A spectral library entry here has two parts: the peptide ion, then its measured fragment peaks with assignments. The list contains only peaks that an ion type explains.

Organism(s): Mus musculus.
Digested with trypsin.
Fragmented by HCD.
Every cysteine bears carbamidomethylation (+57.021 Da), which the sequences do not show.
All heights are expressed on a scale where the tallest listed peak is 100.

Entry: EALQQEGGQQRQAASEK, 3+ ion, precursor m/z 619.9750
101.071 43 imm. Q
102.056 39 a1
129.103 100 y1-H2O
130.087 59 y1-NH3
147.113 88 y1
173.092 97 a2
183.077 34 b2-H2O
201.087 84 b2
242.150 37 internal LQ
258.146 23 y2-H2O
276.156 20 y2
296.161 23 b3-H2O
363.188 40 y3
434.225 28 y4
580.295 45 y11++
644.816 32 y12++
699.840 13 y13-H2O++
700.334 41 y13-NH3++
708.846 21 y13++
763.870 14 y14-H2O++
764.362 34 y14-NH3++
Conf.: very strong, 99%